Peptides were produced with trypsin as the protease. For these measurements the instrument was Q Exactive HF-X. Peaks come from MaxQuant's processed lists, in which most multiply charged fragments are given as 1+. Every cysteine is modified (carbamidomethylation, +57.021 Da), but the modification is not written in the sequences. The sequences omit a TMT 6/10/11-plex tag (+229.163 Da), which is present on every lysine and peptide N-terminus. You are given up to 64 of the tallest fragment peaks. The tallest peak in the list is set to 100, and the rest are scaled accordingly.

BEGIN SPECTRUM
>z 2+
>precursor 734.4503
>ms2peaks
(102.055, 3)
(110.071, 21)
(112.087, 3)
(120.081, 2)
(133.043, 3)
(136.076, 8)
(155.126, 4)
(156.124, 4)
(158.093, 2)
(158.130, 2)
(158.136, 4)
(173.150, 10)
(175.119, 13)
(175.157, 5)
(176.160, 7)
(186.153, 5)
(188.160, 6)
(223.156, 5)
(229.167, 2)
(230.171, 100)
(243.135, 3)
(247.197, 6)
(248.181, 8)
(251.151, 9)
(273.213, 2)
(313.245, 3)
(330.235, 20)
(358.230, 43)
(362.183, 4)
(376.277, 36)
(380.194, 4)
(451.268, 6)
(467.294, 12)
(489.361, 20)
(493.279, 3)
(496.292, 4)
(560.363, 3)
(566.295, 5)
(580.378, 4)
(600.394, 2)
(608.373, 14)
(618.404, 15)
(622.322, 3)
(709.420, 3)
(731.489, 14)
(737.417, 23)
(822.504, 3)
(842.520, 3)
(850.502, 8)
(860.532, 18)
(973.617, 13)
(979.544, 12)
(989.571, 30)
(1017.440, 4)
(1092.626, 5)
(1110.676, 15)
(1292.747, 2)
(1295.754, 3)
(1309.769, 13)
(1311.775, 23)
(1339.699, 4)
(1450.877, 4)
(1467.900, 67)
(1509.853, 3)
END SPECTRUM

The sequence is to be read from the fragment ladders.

The 2+ precursor ion, m/z 734.4503, has neutral mass 1466.886 Da.

y series read C-terminus first; origin at water plus a proton (19.018):
y1 376.277: +357.259 = K(+229.16)
y2 489.361: +113.084 = L/I
y3 618.404: +129.043 = E
y4 731.489: +113.085 = L/I
y5 860.532: +129.043 = E
y6 973.617: +113.085 = L/I
y7 1110.676: +137.059 = H
The gap from the last y ion to the whole peptide (MH+) is 357.22, which corresponds to Q with the terminal +229.16

b series, N-terminal end first, starting from the mass of a proton (1.007):
b1 358.230: +357.223 = Q with the terminal +229.16
b3 608.373: +250.143 = maybe H + L/I; order not shown
b4 737.417: +129.044 = E
b5 850.502: +113.085 = L/I
b6 979.544: +129.042 = E
b7 1092.626: +113.082 = L/I
End of the b ladder to MH+ - H2O: 357.26 = K(+229.16)

The matched peptide is QHLEIELK, calculated mass 1466.886 Da. Telling L from I takes more than these masses.

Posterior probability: 99%
Marked peaks: 102.055 (E immonium), 110.071 (H immonium), 223.156 (HL-CO internal), 230.171 (whole tag), 243.135 (LE internal), 251.151 (HL internal), 330.235 (a1+), 358.230 (b1+), 362.183 (HLE-H2O internal), 376.277 (y1+), 380.194 (HLE internal), 467.294 (a2+), 489.361 (y2+), 493.279 (HLEI internal), 580.378 (a3+), 600.394 (y3-H2O+), 608.373 (b3+), 618.404 (y3+), 709.420 (a4+), 731.489 (y4+), 737.417 (b4+), 822.504 (a5+), 842.520 (y5-H2O+), 850.502 (b5+), 860.532 (y5+), 973.617 (y6+), 979.544 (b6+), 1092.626 (b7+), 1110.676 (y7+), 1467.900 (precursor+)